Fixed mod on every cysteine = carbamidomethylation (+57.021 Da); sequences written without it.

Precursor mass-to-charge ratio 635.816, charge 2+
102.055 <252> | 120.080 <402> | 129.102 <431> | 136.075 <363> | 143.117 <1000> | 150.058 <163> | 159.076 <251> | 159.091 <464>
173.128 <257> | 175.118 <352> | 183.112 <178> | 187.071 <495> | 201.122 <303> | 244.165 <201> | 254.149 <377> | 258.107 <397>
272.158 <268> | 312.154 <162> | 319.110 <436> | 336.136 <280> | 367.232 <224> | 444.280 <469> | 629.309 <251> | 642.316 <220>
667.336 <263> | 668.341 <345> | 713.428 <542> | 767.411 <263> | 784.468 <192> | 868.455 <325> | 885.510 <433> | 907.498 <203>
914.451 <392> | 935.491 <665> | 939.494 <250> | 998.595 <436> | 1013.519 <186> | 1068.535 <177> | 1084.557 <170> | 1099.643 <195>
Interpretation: GEAVERPPVWM
How sure: 99%
Modifications: none | Chemical formula: C57H87N15O16S | Monoisotopic mass: 1269.6176 Da | Bonds covered: 6 of 10 | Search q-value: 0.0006 | Residues the ladder does not order: G1-E2, E5-R6, P7-V9
Peak assignments: 150.058 -> y1+, 336.136 -> y2+, 629.309 -> y5+, 914.451 -> y7+, 1013.519 -> y8+, 1084.557 -> y9+, 187.071 -> b2+, 258.107 -> b3+, 642.316 -> b6+, 935.491 -> b9+, 159.076 -> a2+, 907.498 -> a9+, 102.055 -> imm. E, 159.091 -> imm. W

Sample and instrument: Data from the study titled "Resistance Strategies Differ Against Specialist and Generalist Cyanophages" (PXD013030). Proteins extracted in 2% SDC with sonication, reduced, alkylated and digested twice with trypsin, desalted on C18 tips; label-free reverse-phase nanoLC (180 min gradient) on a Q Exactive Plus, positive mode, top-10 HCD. Sample conditions: organism: Synechococcus; treatment: cyanophage infection. Enzyme used for proteolysis: trypsin. Fragmentation: HCD.